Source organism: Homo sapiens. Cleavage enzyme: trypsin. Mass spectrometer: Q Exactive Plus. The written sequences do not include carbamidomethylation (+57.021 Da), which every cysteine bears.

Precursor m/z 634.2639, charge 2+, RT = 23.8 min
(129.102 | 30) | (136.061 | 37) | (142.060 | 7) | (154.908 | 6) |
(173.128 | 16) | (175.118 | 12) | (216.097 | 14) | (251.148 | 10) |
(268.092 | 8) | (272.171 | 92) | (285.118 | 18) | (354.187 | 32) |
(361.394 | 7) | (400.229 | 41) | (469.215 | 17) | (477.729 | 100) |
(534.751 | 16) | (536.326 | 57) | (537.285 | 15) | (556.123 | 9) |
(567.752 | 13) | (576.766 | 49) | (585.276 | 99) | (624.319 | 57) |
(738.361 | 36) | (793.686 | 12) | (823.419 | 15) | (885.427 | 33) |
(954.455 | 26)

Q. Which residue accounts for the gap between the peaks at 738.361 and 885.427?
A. The separation is 147.066, consistent with phenylalanine (F) at residue mass 147.068.

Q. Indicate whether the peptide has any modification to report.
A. Yes. Modification list: phosphorylation on S3.

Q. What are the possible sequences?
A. TNS[+79.9663]FNSHQPR [0.99]

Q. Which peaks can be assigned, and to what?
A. y1 at 175.118; b2 at 216.097; y2 at 272.171; b3-H3PO4 at 285.118; y3 at 400.229; y8-H3PO4++ at 477.729; y9-H3PO4++ at 534.751; y4 at 537.285; parent-H3PO4++ at 585.276; y5 at 624.319; y6 at 738.361; y7 at 885.427; y8-H3PO4 at 954.455